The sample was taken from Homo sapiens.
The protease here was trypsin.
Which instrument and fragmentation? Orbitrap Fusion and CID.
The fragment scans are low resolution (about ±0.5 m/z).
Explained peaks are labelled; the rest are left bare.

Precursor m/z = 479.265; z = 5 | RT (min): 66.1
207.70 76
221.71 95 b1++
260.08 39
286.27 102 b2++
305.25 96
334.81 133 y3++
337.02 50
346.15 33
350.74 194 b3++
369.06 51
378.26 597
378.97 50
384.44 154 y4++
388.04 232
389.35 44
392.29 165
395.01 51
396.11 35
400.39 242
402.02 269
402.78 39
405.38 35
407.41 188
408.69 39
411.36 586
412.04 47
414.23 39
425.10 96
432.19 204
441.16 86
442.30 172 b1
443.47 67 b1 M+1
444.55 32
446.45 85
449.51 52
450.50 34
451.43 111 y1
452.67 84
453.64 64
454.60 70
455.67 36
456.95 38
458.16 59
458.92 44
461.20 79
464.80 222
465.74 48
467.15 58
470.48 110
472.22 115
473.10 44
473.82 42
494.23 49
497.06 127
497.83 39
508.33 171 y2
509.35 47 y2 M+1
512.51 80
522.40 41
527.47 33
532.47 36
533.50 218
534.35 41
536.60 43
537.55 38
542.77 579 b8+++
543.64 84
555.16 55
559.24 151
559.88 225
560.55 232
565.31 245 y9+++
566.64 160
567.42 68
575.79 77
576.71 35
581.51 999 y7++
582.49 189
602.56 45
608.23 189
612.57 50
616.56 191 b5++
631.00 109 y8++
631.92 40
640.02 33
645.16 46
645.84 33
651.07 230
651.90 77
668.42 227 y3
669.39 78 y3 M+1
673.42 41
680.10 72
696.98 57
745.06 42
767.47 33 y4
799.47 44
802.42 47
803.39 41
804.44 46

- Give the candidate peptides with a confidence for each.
  (tmtpro)-HEEK(tmtpro)VPC(cam)HVC(cam)GK(tmtpro), secure, 99%